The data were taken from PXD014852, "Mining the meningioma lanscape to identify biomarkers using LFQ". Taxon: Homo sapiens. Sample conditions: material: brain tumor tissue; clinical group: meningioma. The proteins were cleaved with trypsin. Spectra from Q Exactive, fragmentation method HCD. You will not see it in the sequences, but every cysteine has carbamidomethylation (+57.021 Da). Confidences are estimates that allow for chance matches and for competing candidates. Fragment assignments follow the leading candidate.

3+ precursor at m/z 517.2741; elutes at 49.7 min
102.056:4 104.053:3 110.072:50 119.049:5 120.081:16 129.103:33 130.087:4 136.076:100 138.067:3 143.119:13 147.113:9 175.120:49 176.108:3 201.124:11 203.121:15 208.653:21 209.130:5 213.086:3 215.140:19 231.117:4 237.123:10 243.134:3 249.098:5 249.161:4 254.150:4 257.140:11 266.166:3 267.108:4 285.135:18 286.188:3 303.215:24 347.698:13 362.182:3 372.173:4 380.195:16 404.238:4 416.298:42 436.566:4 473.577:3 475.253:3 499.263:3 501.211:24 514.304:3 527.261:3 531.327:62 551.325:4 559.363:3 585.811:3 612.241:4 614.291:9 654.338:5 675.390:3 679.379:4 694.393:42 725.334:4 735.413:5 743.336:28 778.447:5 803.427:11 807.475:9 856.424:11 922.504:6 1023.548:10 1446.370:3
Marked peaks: 102.06 = immonium E, 110.07 = immonium H, 120.08 = immonium F, 136.08 = immonium Y, 175.12 = y(1), 208.65 = y(3)^2, 215.14 = a(2), 243.13 = b(2), 249.10 = int. EH-H2O, 257.14 = int. HF-CO, 266.17 = y(4)^2, 267.11 = int. EH, 285.14 = int. HF, 286.19 = y(2)-NH3, 303.22 = y(2), 347.70 = y(5)^2, 362.18 = b(3)-H2O, 372.17 = b(6)^2, 380.20 = b(3), 404.24 = y(6)^2, 416.30 = y(3), 436.57 = y(10)^3, 501.21 = int. HFTD, 514.30 = y(4)-NH3, 527.26 = b(4), 531.33 = y(4), 585.81 = y(9)^2, 654.34 = y(10)^2, 694.39 = y(5), 725.33 = b(6)-H2O, 743.34 = b(6), 807.48 = y(6), 856.42 = b(7), 922.50 = y(7), 1023.55 = y(8)
Assignment: LEHFTDLYDIKR, confident
PTMs: none
Chemical formula: C71H108N18O21
Monoisotopic mass: 1548.7936 Da
Share of listed intensity explained: 77%
Cleavages seen: 10 of 11
Protein match: Clathrin heavy chain 1 (CLTC, Q00610)
Position in protein: 627-638
Taxon: Homo sapiens
Neutral mass: 1548.800 Da
Residues the ladder does not order: L1-E2